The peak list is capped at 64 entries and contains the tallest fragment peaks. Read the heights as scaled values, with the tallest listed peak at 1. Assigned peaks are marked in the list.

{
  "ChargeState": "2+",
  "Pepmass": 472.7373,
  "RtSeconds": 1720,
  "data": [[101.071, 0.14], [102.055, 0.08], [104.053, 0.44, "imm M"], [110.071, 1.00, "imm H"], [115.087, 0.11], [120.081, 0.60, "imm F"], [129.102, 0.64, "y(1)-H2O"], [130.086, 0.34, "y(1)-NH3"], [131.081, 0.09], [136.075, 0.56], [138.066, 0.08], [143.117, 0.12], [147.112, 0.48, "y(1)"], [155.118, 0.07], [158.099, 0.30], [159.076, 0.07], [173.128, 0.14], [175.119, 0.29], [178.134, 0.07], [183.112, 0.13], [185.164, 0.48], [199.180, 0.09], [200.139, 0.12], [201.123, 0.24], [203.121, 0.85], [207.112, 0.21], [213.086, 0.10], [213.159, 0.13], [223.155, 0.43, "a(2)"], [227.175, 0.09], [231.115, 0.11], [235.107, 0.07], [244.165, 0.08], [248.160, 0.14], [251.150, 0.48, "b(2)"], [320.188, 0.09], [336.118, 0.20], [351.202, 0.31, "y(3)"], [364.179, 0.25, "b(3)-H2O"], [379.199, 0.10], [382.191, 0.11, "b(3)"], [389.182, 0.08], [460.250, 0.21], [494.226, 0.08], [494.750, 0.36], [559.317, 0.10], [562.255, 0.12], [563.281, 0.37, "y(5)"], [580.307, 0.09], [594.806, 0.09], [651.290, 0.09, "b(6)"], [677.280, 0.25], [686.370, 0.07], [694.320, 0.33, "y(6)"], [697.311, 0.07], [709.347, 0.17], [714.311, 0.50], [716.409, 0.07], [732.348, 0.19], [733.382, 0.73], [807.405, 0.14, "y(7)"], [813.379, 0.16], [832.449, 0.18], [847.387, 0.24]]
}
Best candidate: HLMPDGFK (confidence 99%)
Chemical formula: C43H65N11O11S
Mass error: +1.6 ppm
Bond coverage: 6 of 7
Protein match: 60S ribosomal protein L32 (LOC116296352, A0A6P8HXZ4)
Observed mass: 943.460 Da

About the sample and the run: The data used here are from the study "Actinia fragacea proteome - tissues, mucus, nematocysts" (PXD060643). Source organism: Actinia fragacea. Recorded for this sample: material: nematocysts; extract: SDT buffer protein extract, trypsin digest. Peptides were produced with trypsin as the protease. The instrument in this experiment was Q Exactive HF.